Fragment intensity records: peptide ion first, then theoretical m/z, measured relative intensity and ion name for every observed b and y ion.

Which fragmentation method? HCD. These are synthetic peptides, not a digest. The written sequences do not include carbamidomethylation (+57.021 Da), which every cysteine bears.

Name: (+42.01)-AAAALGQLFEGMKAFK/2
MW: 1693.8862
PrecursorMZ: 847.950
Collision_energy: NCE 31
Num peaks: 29
147.113 12 y1
185.092 19 b2
256.129 63 b3
294.181 9 y2
327.166 100 b4
365.218 7 y3
440.250 27 b5
493.313 6 y4
497.272 13 b6
599.818 1 y10^2+
624.354 2 y5
625.330 4 b7
628.329 7 y11^2+
681.375 12 y6
684.871 12 y12^2+
720.389 11 y13^2+
738.414 11 b8
755.908 6 y14^2+
791.427 9 y15^2+
810.418 10 y7
885.483 3 b9
957.486 21 y8
1070.570 16 y9
1198.629 8 y10
1255.650 44 y11
1368.734 15 y12
1401.719 3 b14
1439.771 7 y13
1548.788 2 b15

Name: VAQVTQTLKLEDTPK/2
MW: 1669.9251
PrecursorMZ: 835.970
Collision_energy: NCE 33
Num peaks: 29
147.113 12 y1
171.113 22 b2
244.166 70 y2
299.171 100 b3
345.213 23 y3
398.240 15 b4
460.240 10 y4
499.287 7 b5
586.830 2 y10^2+
589.283 13 y5
627.346 3 b6
637.354 19 y11^2+
686.888 13 y12^2+
702.367 23 y6
728.394 5 b7
750.917 14 y13^2+
786.436 18 y14^2+
830.462 22 y7
841.478 2 b8
943.546 18 y8
1044.594 29 y9
1082.657 4 b10
1172.652 20 y10
1211.699 4 b11
1273.700 60 y11
1326.726 8 b12
1372.768 23 y12
1427.774 4 b13
1500.827 3 y13

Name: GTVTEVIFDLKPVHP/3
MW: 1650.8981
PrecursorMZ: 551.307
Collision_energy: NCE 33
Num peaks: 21
116.071 61 y1
159.076 51 b2
253.130 27 y2
258.145 8 b3
345.719 11 y6^2+
352.198 4 y3
359.193 16 b4
403.232 4 y7^2+
449.251 91 y4
476.766 37 y8^2+
533.308 46 y9^2+
577.346 26 y5
582.842 49 y10^2+
647.364 54 y11^2+
697.888 100 y12^2+
700.388 9 b7
747.422 20 y13^2+
805.457 40 y7
952.525 86 y8
1065.609 36 y9
1164.678 9 y10

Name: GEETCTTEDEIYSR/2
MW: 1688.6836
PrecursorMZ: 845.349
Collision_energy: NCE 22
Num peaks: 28
175.119 10 y1
187.071 38 b2
262.151 38 y2
316.114 25 b3
417.162 35 b4
425.214 83 y3
538.298 28 y4
577.192 21 b5
637.272 20 y10^2+
667.341 19 y5
678.240 16 b6
687.796 50 y11^2+
752.317 31 y12^2+
779.288 10 b7
782.368 48 y6
816.838 1 y13^2+
908.330 9 b8
911.411 57 y7
1012.458 87 y8
1023.357 7 b9
1113.506 100 y9
1152.400 9 b10
1265.484 22 b11
1273.536 76 y10
1374.584 44 y11
1428.547 11 b12
1503.627 7 y12
1515.579 3 b13

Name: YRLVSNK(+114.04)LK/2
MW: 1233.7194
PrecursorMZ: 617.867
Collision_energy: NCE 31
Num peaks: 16
147.113 89 y1
260.197 51 y2
320.172 26 b2
433.256 10 b3
488.272 59 b7^2+
502.335 18 y3
532.324 52 b4
544.814 29 b8^2+
616.378 8 y4
619.356 17 b5
703.410 45 y5
733.399 57 b6
802.478 20 y6
915.562 49 y7
975.537 87 b7
1088.621 100 b8